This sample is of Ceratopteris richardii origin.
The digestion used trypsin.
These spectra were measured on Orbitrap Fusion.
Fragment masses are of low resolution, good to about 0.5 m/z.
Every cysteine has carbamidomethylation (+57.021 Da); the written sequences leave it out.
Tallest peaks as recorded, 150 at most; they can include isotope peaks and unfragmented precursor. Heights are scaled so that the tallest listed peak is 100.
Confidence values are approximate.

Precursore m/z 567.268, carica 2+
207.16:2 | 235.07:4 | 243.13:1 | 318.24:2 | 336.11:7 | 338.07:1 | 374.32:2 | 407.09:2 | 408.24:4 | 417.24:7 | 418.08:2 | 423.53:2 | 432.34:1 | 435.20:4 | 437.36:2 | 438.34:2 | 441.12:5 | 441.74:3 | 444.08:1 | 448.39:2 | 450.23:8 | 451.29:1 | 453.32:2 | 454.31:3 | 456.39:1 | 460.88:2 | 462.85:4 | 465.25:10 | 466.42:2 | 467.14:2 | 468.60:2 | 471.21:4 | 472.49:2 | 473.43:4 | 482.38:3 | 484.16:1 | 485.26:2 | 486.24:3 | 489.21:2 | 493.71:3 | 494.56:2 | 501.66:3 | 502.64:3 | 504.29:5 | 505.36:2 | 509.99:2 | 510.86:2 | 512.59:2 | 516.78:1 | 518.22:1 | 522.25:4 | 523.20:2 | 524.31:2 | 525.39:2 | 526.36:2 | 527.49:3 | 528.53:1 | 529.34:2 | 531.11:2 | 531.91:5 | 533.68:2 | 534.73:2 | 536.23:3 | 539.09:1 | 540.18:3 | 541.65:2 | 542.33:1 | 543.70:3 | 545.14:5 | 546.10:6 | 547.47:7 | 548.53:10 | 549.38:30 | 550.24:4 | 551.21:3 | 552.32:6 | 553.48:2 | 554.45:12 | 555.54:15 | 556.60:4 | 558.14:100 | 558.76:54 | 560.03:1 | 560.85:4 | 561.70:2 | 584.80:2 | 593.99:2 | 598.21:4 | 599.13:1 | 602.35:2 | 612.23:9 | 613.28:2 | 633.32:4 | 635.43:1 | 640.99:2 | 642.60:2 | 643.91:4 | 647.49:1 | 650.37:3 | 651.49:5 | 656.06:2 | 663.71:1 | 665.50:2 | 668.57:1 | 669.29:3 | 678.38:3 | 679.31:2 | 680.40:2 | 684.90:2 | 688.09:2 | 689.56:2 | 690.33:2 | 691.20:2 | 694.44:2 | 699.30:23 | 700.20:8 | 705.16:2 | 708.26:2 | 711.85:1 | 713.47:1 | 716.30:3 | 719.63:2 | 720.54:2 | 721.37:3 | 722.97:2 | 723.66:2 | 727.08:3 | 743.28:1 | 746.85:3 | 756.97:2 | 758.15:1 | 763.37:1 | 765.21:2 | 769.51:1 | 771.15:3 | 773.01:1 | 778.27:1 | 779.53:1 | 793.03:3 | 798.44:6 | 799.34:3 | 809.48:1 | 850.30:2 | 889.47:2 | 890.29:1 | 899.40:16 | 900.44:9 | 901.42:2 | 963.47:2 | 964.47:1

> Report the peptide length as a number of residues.
Residue count: 10.

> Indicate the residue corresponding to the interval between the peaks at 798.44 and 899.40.
Measured gap 100.96 versus residue mass 101.05: a match to threonine (T).

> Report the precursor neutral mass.
Neutral mass = 2 × (m/z − 1.00728) = 1132.521 Da.

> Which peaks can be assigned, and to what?
m/z 408.24: y3
m/z 465.25: y4
m/z 612.23: y5
m/z 699.30: y6
m/z 798.44: y7
m/z 899.40: y8
m/z 235.07: b2
m/z 336.11: b3
m/z 435.20: b4
m/z 522.25: b5
m/z 669.29: b6
m/z 417.24: b4-H2O
m/z 504.29: b5-H2O
m/z 207.16: a2
m/z 558.14: p-H2O^2
m/z 418.08: b4-H2O 13C
m/z 466.42: y4 13C
m/z 505.36: b5-H2O 13C
m/z 523.20: b5 13C
m/z 613.28: y5 13C
m/z 700.20: y6 13C
m/z 900.44: y8 13C

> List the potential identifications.
AYTVSFGTCK
How sure: almost certain

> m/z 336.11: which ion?
At m/z 336.11: b3, corresponding to the first 3 residues (AYT), charge 1+.

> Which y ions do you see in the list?
y3, y4, y5, y6, y7 and y8.

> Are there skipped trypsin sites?
Count: 0.

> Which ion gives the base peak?
m/z 558.14 corresponds to p-H2O^2, i.e. the whole peptide after loss of water.